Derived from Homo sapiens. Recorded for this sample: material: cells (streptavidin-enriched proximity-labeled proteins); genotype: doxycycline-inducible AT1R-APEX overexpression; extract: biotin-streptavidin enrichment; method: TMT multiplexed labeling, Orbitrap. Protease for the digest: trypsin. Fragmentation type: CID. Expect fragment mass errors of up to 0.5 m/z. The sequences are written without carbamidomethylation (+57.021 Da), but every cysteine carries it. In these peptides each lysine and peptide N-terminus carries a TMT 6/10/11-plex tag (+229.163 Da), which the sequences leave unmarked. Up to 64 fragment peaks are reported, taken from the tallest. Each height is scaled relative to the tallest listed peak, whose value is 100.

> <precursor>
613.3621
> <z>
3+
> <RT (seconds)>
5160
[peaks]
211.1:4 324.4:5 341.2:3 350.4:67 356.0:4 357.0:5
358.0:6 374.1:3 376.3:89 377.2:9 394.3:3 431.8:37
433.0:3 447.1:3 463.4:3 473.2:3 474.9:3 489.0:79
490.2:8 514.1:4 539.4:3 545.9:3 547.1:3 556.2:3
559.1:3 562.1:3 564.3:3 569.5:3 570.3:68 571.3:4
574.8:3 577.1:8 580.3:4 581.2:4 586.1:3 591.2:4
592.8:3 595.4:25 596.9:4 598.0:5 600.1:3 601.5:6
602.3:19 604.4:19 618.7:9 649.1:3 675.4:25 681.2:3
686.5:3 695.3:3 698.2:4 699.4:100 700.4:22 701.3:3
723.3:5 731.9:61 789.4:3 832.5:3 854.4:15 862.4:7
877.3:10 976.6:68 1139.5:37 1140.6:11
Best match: FLEEEVYPLLK
Posterior probability: 0.99
Close rivals: n/a
Mods: only the fixed ones; Calculated monoisotopic mass: 1837.0643 Da; Error: +0.1 ppm; Explained intensity: 74%; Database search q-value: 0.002; Taxon: Homo sapiens; Precursor neutral mass: 1837.064 Da; Order not fixed by the main ion series: F1-E4
Fragment matches: 350.4 = y4^2+; 376.3 = y1; 431.8 = y5^2+; 489.0 = b6^2+ or y2; 545.9 = y7^2+; 570.3 = b7^2+; 591.2 = a3; 602.3 = y3; 618.7 = b8^2+; 699.4 = y4; 700.4 = y4 iso1; 731.9 = b10^2+ or y10^2+; 862.4 = y5; 877.3 = b5; 976.6 = b6; 1139.5 = b7; 1140.6 = b7 iso1